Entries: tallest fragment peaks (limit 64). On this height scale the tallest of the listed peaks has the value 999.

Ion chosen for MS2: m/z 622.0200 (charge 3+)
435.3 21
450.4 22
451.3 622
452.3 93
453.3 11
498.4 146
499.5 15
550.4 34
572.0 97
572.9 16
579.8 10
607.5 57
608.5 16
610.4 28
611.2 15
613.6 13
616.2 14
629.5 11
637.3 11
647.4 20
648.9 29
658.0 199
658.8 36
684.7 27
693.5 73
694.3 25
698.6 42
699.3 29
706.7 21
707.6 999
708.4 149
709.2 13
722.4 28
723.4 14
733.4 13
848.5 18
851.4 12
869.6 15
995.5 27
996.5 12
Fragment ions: 435.3 is y5++ | 451.3 is y1+ | 452.3 is y1+ 13C | 498.4 is b6++ | 550.4 is y2+ | 572.0 is b7++ | 607.5 is y3+ | 608.5 is y3+ 13C | 647.4 is b3+ | 648.9 is b9-H2O++ | 658.0 is b9++ | 698.6 is b10-H2O++ | 707.6 is b10++ | 722.4 is y4+ | 723.4 is y4+ 13C | 848.5 is b5+ | 995.5 is b6+ | 996.5 is b6+ 13C
Shortlist:
1. [+304.2071]-TIQSNFFDGVK[+304.2071] [99%]
Modifications: a TMTpro tag on the N-terminus and a TMTpro tag on K11
Chemical formula: C73[13C]14H136N16[15N]4O24
Calculated mass: 1863.0387 Da
Error: -0.3 ppm
Share of listed intensity explained: 81%
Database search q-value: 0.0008
Source protein: Synaptojanin-2 (SYNJ2, O15056)
Protein's organism: Homo sapiens
Measured neutral mass: 1863.038 Da
Order not fixed by the main ion series: T1-Q3, S4-N5

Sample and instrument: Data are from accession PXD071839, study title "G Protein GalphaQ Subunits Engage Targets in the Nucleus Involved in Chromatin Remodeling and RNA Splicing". Sample species: Homo sapiens. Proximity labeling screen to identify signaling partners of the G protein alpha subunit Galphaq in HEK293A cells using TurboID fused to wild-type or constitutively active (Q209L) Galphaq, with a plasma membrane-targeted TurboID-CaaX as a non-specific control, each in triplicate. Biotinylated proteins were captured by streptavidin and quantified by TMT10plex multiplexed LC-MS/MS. Recorded for this sample: strain: HEK293A; material: cells; extract: streptavidin pulldown of biotinylated proteins; multiplexed conditions: Galphaq(Q209L)-TurboID, Galphaq(wild type)-TurboID, TurboID-CaaX control. Proteins were cut into peptides with trypsin. Fragmentation was carried out by CID, with Orbitrap Fusion as the instrument. Low-resolution MS/MS; allow 0.5 m/z on fragment masses.